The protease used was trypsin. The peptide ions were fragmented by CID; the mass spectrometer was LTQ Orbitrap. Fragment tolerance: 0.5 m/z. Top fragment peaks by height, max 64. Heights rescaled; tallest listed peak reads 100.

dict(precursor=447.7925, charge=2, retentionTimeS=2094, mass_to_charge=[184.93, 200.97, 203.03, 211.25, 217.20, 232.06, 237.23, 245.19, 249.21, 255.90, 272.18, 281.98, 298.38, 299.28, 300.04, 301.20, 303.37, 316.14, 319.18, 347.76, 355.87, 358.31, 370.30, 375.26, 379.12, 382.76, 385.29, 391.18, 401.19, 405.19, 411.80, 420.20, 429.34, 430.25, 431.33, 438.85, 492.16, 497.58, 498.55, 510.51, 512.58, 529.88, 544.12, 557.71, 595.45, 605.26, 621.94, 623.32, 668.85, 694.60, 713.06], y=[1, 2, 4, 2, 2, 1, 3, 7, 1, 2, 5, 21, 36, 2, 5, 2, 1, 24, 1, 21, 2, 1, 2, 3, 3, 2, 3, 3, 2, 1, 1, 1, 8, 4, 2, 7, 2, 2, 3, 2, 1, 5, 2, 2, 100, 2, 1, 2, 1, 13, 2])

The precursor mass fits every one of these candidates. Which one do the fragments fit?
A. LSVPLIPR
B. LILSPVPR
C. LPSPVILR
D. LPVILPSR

Option: A; peptide: LSVPLIPR.

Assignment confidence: 0.99
Fragment matches: 200.97 = b2+; 281.98 = b3-H2O+; 298.38 = y5++; 300.04 = b3+; 347.76 = y6++; 379.12 = b4-H2O+; 385.29 = y3+; 438.85 = p-H2O++; 498.55 = y4+; 510.51 = b5+; 595.45 = y5+; 623.32 = b6+; 694.60 = y6+